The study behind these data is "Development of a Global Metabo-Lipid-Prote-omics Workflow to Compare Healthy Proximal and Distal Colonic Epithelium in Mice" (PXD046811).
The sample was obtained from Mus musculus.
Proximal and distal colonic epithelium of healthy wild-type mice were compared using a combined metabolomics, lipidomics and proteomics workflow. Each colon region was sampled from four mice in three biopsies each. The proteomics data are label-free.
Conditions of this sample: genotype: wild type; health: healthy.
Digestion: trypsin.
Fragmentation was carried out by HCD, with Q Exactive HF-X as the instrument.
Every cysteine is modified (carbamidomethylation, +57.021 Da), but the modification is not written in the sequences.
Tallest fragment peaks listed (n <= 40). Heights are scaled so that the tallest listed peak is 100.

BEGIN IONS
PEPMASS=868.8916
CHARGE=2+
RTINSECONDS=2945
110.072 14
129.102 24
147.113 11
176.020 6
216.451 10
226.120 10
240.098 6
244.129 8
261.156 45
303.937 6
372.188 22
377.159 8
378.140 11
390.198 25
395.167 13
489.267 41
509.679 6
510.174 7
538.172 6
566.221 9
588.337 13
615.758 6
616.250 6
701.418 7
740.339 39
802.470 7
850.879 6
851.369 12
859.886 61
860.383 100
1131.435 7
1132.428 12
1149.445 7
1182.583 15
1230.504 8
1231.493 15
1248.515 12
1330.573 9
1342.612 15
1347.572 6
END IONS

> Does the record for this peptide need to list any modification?
No, none.

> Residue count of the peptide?
14 residues in total.

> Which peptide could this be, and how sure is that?
QEHCGCYTLVVENK
Estimated confidence: 99%
Next best: none

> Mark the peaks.
mz,ion
110.072,imm. H
129.102,y1-H2O
147.113,y1
240.098,b2-H2O
244.129,y2-NH3
261.156,y2
372.188,y3-H2O
377.159,b3-H2O
378.140,b3-NH3
390.198,y3
395.167,b3
489.267,y4
509.679,b8-H2O^2
510.174,b8-NH3^2
538.172,b4-NH3
566.221,b9-H2O^2
588.337,y5
615.758,b10-H2O^2
616.250,b10-NH3^2
701.418,y6
740.339,y12^2
802.470,y7
859.886,parent-H2O^2
860.383,parent-NH3^2
1131.435,b9-H2O
1132.428,b9-NH3
1149.445,b9
1182.583,y10
1230.504,b10-H2O
1231.493,b10-NH3
1248.515,b10
1342.612,y11
1347.572,b11

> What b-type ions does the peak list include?
b3, b9, b10 and b11.